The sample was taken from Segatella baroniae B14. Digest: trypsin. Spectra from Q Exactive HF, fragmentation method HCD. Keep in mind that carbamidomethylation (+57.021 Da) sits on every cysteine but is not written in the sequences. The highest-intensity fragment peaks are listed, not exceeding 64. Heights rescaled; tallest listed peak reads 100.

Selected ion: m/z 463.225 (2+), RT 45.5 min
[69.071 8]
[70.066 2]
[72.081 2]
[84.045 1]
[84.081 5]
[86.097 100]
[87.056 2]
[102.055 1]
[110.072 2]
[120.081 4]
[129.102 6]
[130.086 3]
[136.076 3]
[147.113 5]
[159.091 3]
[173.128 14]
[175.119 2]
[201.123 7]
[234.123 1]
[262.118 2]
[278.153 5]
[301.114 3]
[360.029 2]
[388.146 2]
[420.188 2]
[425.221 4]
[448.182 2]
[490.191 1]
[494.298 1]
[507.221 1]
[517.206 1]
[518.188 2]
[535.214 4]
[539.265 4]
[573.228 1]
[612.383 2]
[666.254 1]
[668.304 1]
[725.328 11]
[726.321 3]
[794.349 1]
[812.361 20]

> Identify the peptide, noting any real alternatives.
ISGENFMK
Conf.: almost certain, 99%

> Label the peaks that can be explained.
84.045 → immonium E-H2O
84.081 → immonium K-NH3
86.097 → immonium L/I
87.056 → immonium N
102.055 → immonium E
120.081 → immonium F
129.102 → y1-H2O
130.086 → y1-NH3
147.113 → y1
173.128 → a2
201.123 → b2
234.123 → int. NF-CO
262.118 → int. NF
278.153 → y2
301.114 → int. GEN
388.146 → int. SGEN
425.221 → y3
448.182 → int. GENF
539.265 → y4
668.304 → y5
725.328 → y6
794.349 → y7-H2O
812.361 → y7